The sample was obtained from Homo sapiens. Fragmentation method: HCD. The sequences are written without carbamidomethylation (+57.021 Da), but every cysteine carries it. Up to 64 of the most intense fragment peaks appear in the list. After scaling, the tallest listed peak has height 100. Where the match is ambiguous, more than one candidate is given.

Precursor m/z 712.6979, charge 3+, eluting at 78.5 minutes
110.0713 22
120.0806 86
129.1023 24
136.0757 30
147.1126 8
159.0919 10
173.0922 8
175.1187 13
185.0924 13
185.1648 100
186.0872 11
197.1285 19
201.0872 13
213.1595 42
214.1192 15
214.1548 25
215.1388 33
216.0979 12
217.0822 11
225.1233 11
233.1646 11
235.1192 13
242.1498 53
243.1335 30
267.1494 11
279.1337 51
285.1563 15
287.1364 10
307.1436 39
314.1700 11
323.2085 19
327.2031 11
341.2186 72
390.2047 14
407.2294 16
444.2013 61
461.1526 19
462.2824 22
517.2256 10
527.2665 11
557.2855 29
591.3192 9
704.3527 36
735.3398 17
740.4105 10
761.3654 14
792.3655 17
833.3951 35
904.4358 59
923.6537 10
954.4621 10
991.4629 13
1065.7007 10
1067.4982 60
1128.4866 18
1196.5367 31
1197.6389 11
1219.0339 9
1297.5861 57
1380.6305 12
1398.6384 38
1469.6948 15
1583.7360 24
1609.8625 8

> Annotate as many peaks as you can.
147.1126 is y1+ +K | 307.1436 is y2+ +C | 444.2013 is y3+ +H | 557.2855 is y4+ +L | 704.3527 is y5+ +F | 833.3951 is y6+ +E | 904.4358 is y7+ +A | 1067.4982 is y8+ +Y | 1196.5367 is y9+ +E | 1297.5861 is y10+ +T | 1398.6384 is y11+ +T | 735.3398 is y12++ +A | 792.3655 is y13++ +N | 213.1595 is b2+ +VL | 341.2186 is b3+ +Q | 129.1023 is y1-H2O+ | 1380.6305 is y11-H2O+ | 323.2085 is b3-H2O+ | 185.1648 is a2+ | 173.0922 is int AT | 186.0872 is int NA | 201.0872 is int AE | 214.1192 is int VN | 214.1548 is int LQ-CO | 242.1498 is int LQ | 285.1563 is int VNA | 287.1364 is int NAT | 327.2031 is int LVN | 390.2047 is int EFL | 110.0713 is imm H | 120.0806 is imm F | 136.0757 is imm Y

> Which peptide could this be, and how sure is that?
VLQLVNATTEYAEFLHCK
Est. probability: 99%

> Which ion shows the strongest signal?
That's a2+ at m/z 185.1648, in other words the first 2 residues (VL), charge 1+, minus CO.

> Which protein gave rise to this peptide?
Dynamin-1 (DNM1, Q05193), residues 70 to 87.

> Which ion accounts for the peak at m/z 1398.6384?
The peak at m/z 1398.6384 belongs to y11+, i.e. the last 11 residues (TTEYAEFLHCK), charge 1+.

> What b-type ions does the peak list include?
b2 and b3.